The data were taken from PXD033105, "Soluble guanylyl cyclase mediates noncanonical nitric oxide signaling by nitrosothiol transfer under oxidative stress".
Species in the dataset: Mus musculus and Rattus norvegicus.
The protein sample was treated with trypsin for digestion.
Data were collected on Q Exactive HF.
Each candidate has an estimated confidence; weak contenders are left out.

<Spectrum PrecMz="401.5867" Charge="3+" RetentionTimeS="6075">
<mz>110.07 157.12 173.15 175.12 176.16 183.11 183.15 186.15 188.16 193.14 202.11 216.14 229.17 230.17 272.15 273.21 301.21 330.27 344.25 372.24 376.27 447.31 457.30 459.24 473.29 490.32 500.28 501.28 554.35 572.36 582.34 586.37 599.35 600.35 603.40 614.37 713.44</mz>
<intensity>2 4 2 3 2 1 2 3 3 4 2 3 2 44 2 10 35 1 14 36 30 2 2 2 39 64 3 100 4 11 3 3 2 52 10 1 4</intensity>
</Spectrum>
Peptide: (tmt)-AAEVLNK(tmt)
Estimated probability: 0.99
Mods: a TMT 6/10/11-plex tag on the N-terminus and a TMT 6/10/11-plex tag on K7; Monoisotopic mass: 1201.7436 Da; Error: -4.4 ppm; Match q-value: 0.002; Observed mass: 1201.738 Da
Ion assignments:
230.17	cleaved tag
273.21	a1
301.21	b1
344.25	a2
372.24	b2
376.27	y1
473.29	a3
490.32	y2
501.28	b3
572.36	a4
582.34	b4-H2O
586.37	y3-NH3
600.35	b4
603.40	y3
713.44	b5